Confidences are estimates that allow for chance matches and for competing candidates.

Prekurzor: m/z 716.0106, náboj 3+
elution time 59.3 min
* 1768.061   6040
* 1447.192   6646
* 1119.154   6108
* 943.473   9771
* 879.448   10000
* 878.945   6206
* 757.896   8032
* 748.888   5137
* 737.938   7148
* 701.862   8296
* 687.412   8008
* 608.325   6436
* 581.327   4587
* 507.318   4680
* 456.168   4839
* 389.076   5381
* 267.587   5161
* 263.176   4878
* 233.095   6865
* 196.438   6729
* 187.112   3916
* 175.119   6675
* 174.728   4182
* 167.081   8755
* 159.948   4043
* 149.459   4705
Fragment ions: {"175.119": "y1", "687.412": "y6", "608.325": "y10 2+", "757.896": "y13 2+", "878.945": "y15 2+", "943.473": "y16 2+", "748.888": "y13-H2O 2+", "233.095": "a2", "879.448": "y15 2+ isotope"}
Proposed sequence: EMENQLADRNEESLQLAR (confidence 90%)
Calculated mass: 2145.0120 Da
Precursor error: -1.0 ppm
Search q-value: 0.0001
Observed mass: 2145.010 Da

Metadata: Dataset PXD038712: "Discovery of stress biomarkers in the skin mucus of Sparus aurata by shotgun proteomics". The biological material was derived from Sparus aurata. Protease for the digest: trypsin. Data were collected on Q Exactive.